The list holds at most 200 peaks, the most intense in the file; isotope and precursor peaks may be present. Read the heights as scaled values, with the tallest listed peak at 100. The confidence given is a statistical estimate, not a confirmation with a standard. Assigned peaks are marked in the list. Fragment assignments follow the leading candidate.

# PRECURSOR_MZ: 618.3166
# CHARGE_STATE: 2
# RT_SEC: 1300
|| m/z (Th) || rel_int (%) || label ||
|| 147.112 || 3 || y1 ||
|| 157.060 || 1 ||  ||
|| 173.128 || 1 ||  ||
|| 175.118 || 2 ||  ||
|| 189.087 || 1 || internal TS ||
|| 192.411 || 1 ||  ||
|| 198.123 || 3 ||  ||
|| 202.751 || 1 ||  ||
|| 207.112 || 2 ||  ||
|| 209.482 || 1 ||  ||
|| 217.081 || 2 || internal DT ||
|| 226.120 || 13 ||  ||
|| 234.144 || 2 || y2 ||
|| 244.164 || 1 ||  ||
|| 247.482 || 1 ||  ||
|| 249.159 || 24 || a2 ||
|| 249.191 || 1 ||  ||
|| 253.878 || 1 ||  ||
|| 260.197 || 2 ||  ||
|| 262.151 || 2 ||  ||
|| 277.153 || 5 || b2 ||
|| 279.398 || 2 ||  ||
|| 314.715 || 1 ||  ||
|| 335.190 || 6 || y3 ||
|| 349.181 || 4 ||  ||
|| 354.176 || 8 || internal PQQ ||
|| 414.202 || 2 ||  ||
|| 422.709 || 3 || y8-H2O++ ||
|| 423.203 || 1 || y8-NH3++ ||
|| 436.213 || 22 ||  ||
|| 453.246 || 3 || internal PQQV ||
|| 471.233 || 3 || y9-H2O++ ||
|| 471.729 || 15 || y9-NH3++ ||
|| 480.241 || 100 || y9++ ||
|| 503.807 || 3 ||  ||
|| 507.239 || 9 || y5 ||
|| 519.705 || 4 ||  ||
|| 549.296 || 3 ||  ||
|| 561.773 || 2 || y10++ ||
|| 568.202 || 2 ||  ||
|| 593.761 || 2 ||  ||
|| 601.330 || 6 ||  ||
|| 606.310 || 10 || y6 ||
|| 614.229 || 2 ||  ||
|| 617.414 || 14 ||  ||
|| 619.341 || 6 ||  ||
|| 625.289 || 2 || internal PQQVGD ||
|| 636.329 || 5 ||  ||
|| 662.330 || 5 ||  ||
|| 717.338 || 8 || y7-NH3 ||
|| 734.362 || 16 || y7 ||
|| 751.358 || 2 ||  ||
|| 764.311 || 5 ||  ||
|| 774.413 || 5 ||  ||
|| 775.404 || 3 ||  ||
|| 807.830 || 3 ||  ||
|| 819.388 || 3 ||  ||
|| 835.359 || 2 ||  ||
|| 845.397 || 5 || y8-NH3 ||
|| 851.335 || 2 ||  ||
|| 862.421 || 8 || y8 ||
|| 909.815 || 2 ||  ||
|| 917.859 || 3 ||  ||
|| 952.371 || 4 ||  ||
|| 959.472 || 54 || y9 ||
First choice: LYPQQVGDTSK (prob. 99%)
Elemental formula: C54H86N14O19
Mass error: -0.6 ppm
Explained intensity: 65%
Bonds covered: 9 of 10
Residues the ladder does not order: G7-D8

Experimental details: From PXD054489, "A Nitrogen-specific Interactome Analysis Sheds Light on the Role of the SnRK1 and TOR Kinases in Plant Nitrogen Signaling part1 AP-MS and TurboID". Species: Arabidopsis thaliana. The study maps nitrogen-dependent interactomes of the SnRK1 and TOR kinase complexes in Arabidopsis PSB-D cell suspension cultures. Bait fusions were analysed by GSrhino affinity purification or TurboID proximity labeling, in triplicate, under 48 h nitrogen starvation or after 1 mM KNO3 repletion (15 min or 1 h), with wild-type or GFP-TurboID negative controls. Sample conditions: strain: PSB-D cell culture; material: cell suspension culture cells. Protein digestion was performed with trypsin. MS instrument: Q Exactive.